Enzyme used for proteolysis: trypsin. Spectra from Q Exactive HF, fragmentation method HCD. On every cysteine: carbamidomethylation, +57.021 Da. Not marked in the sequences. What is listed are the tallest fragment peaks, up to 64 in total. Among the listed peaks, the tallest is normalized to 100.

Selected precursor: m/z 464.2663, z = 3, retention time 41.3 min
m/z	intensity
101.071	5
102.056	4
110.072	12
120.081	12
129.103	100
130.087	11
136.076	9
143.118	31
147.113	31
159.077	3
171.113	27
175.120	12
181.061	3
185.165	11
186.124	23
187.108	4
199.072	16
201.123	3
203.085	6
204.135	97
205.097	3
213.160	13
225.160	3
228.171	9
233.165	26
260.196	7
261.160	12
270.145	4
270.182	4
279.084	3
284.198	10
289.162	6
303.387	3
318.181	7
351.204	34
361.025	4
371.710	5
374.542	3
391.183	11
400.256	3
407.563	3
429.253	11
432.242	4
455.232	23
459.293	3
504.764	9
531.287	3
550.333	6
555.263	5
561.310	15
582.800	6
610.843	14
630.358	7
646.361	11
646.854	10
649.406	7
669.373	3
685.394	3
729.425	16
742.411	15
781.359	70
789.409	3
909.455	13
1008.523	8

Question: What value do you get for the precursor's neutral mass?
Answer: 1389.777 Da, calculated as (m/z − 1.00728) × 3.

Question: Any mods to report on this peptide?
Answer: No.

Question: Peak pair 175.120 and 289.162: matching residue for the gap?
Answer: A gap of 114.042 fits asparagine (N), residue mass 114.043.

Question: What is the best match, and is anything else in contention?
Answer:
1. VAVLVKPEHENR (confidence 0.99)

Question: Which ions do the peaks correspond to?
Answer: 102.06 (Imm-E); 110.07 (Imm-H); 143.12 (a2); 171.11 (b2); 175.12 (y1); 270.18 (b3); 284.20 (internal-AVL); 289.16 (y2); 374.54 (y9^3+); 391.18 (y6^2+); 407.56 (y10^3+); 455.23 (y7^2+); 504.76 (y8^2+); 555.26 (y4); 561.31 (y9^2+); 610.84 (y10^2+); 646.36 (y11^2+); 781.36 (y6); 909.46 (y7); 1008.52 (y8)